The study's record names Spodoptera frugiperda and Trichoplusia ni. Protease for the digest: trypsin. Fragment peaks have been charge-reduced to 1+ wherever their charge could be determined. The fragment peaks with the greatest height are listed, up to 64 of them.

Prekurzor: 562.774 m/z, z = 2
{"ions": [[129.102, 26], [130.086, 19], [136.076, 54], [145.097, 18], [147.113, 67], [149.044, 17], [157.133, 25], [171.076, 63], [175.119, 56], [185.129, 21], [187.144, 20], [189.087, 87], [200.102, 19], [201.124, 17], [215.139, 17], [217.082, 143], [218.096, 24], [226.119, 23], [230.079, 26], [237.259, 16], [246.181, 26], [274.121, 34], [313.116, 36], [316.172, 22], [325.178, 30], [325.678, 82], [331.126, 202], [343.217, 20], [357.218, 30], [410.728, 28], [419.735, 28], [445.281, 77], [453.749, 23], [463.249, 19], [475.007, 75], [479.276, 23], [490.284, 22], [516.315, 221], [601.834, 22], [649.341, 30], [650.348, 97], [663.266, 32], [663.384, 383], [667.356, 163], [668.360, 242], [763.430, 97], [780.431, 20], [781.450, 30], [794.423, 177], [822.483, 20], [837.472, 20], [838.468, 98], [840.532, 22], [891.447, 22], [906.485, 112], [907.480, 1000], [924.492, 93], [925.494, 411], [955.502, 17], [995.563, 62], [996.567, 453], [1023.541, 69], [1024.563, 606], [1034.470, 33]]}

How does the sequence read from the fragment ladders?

The 2+ precursor at m/z 562.774 corresponds to a neutral mass of 1123.533 Da.

From a start of water plus a proton (19.018), the y ions read from the C-terminal end:
y1 147.113: +128.095 = K
y2 246.181: +99.068 = V
y4 445.281: +199.100 = a gap that could be A + Q
y5 516.315: +71.034 = A
y6 663.384: +147.069 = F
y7 794.423: +131.039 = M
The whole peptide (MH+) lies 330.12 above the last y ion, matching a gap, not read here

Reading the b ions from the N-terminus, with a proton (1.007) as the start:
b2 217.082: +216.075 = a gap that could be D + T, or E + S
b3 331.126: +114.044 = N

Combined: [gap 216.075]NMFA[gap 199.100]VK. These steps give only the mass of each gap.

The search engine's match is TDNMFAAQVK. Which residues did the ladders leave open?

TD weighs 216.075, for the gap of 216.075.
AQ weighs 199.096, for the gap of 199.100.
Peptide mass: 1123.533 Da (calculated).

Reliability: firm
Labelled peaks: 129.102 (y1-H2O), 130.086 (y1-NH3), 147.113 (y1), 189.087 (a2), 217.082 (b2), 246.181 (y2), 313.116 (b3-H2O), 331.126 (b3), 357.218 (y3-NH3), 445.281 (y4), 516.315 (y5), 663.384 (y6), 794.423 (y7), 891.447 (y8-NH3)